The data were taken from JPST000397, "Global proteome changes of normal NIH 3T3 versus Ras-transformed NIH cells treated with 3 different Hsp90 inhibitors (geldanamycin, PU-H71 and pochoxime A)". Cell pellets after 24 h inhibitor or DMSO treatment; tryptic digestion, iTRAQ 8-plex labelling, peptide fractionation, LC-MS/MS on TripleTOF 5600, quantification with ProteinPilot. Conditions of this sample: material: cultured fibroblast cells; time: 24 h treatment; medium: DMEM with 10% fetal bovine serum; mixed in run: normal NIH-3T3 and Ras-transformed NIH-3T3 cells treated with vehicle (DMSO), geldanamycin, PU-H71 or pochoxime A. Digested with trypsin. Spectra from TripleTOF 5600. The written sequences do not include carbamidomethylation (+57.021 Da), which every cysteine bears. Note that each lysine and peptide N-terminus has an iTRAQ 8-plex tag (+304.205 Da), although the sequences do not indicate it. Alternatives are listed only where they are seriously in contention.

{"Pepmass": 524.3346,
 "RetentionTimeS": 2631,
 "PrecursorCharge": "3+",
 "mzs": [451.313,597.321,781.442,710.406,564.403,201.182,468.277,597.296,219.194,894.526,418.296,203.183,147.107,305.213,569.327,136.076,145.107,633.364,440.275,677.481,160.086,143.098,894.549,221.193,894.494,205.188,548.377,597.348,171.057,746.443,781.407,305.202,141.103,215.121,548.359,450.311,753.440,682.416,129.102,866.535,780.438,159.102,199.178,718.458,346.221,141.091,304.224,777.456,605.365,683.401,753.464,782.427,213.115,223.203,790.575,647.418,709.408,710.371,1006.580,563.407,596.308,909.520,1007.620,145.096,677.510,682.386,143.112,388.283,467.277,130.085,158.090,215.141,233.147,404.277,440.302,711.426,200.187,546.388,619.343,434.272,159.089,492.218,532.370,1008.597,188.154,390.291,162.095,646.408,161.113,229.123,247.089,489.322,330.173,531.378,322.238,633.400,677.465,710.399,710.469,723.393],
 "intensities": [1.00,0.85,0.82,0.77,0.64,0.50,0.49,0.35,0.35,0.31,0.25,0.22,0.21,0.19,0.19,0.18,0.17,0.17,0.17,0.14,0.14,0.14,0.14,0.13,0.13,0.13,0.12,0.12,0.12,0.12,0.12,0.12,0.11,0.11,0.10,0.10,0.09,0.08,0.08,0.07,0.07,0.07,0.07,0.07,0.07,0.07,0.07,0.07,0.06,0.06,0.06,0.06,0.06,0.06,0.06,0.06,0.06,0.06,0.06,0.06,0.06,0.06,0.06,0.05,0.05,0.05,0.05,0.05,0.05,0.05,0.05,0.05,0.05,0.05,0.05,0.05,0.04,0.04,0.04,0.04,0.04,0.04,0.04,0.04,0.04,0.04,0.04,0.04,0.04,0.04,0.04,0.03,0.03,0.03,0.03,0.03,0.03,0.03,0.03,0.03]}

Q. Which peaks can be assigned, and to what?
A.
  564.403 y2 +LK
  677.481 y3 +I
  790.575 y4 +L
  468.277 b1 +Y
  597.321 b2 +E
  710.406 b3 +L
  781.442 b4 +A
  894.526 b5 +L
  1007.620 b6 +I
  569.327 a2
  682.416 a3
  866.535 a5
  136.076 Y immonium
  305.213 cleaved tag

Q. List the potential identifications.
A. YELALILK 99%

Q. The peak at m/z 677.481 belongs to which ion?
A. m/z 677.481 is assigned as y3, that is, the last 3 residues (ILK), charge 1+.

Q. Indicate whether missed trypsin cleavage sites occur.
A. No.

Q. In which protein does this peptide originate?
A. Small ribosomal subunit protein bS6m (Mrps6, P58064), residues 4 to 11; number of other genes with the same peptide: 1.